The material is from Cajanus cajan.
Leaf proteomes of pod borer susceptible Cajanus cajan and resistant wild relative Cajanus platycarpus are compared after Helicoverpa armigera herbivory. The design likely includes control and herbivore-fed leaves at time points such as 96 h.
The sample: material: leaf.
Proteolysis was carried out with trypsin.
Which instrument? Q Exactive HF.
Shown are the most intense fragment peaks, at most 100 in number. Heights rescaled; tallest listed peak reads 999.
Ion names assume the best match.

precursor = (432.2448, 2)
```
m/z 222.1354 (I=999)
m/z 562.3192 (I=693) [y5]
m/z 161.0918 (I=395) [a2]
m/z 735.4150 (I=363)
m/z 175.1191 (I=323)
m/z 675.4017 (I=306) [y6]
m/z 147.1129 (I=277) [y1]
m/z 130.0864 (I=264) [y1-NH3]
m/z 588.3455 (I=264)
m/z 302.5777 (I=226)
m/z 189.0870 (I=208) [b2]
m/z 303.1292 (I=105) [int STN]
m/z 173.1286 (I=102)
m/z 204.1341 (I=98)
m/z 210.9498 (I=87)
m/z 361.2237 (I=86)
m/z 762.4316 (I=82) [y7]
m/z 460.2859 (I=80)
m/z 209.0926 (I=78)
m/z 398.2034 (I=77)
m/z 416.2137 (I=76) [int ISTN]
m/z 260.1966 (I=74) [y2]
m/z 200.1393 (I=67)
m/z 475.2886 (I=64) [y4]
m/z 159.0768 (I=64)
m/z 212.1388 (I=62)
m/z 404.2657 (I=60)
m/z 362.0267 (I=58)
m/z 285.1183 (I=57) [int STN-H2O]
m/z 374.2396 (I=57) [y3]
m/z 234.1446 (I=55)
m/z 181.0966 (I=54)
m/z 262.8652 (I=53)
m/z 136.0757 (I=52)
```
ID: TSISTNIK
Conf.: 0.99
Mods: none
Precursor mass error: -1.1 ppm
Explained intensity: 45%
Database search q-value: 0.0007
Protein: 5-oxoprolinase (KK1_023605, A0A151T2D5)
Neutral mass: 862.475 Da